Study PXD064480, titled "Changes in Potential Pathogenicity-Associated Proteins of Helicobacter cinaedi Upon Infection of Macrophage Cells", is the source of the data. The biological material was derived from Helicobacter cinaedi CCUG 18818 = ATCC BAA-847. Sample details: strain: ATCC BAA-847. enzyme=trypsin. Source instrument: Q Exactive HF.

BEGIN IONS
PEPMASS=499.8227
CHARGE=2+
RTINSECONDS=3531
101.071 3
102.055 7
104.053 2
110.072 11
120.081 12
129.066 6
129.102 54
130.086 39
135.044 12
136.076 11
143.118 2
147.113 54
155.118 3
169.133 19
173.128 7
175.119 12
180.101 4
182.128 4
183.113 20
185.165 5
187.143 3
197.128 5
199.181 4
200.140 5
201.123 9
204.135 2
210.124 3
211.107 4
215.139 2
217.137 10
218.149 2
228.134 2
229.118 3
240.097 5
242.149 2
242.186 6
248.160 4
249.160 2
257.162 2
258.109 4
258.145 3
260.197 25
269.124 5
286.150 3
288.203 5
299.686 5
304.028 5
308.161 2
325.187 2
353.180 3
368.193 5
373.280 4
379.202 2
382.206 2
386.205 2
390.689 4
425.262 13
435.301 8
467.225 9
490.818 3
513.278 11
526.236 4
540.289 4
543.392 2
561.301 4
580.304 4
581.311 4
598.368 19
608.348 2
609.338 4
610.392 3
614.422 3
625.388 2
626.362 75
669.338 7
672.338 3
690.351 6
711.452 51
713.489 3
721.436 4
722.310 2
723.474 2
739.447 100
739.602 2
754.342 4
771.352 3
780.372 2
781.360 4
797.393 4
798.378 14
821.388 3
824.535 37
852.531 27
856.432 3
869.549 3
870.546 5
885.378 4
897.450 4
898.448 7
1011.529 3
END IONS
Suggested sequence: ERVAGLLLK (confidence 0.99)
Modified residues: none | Elemental formula: C45H83N13O12 | Monoisotopic mass: 997.6284 Da | Error: +2.4 ppm | Bonds covered: 8 of 8 | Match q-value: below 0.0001 | Protein match: Phosphoglycerate kinase (pgk, A0AAI8MM31) | Location: 173-181 | Precursor neutral mass: 997.631 Da
Peak labels:
147.113	y1
260.197	y2
373.280	y3
543.392	y5
614.422	y6
713.489	y7
435.301	y8++
286.150	b2
513.278	b5
626.362	b6
739.447	b7
852.531	b8
129.102	y1-H2O
130.086	y1-NH3
242.186	y2-H2O
269.124	b2-NH3
368.193	b3-NH3
608.348	b6-H2O
609.338	b6-NH3
721.436	b7-H2O
102.055	a1
598.368	a6
711.452	a7
824.535	a8
490.818	p-H2O++
101.071	internal AG-CO
129.066	internal AG
228.134	internal VAG
242.149	internal AGL